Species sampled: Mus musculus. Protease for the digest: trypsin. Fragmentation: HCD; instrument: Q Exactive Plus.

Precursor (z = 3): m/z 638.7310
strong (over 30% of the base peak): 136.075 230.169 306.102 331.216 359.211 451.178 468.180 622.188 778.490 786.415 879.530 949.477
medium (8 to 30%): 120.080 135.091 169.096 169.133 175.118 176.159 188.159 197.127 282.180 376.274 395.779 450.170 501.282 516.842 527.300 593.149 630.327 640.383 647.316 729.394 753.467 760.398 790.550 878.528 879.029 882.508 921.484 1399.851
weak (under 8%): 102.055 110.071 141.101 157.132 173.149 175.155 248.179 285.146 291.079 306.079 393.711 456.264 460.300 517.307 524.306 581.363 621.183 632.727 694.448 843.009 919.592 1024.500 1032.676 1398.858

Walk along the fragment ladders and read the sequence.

With m/z 638.7310 and charge 3+, the precursor has a neutral mass of 1913.171 Da.

y-ion ladder, read starting at the C-terminus, from H2O plus a proton (19.018):
y1 376.274: +357.256 = K(+229.16)
y3 790.550: +414.276 = maybe G + K(+229.16); order not shown
y4 919.592: +129.042 = E
y5 1032.676: +113.084 = L/I
From the final y ion to the full peptide (MH+): 881.50 = a gap, not read here

Beginning at a proton (1.007), read the b ions from the N-terminus:
b1 359.211: +358.204 = E with the terminal +229.16
b2 456.264: +97.053 = P
b3 527.300: +71.036 = A
b4 640.383: +113.083 = L/I
b5 753.467: +113.084 = L/I
b6 882.508: +129.041 = E

These steps get as far as [TMT6plex]-EPALLELE<gap 414.276>K[TMT6plex], leaving the gaps open. Leu and Ile weigh the same, so both are written L.

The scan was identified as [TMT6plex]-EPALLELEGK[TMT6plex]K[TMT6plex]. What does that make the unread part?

414.276 Da is GK[TMT6plex], whose residues add up to 414.279.
The whole peptide comes to 1913.181 Da, against 1913.171 measured.

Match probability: 0.99
Annotated peaks: 102.055 immonium E | 230.169 cleaved tag | 282.180 PAL internal | 331.216 a1 | 359.211 b1 | 376.274 y1 | 395.779 y3++ | 456.264 b2 | 460.300 y4++ | 516.842 y5++ | 524.306 PALLE internal | 527.300 b3 | 581.363 y6++ | 632.727 precursor-H2O+++ | 640.383 b4 | 694.448 y8++ | 753.467 b5 | 778.490 y10++ | 790.550 y3 | 882.508 b6 | 919.592 y4 | 1032.676 y5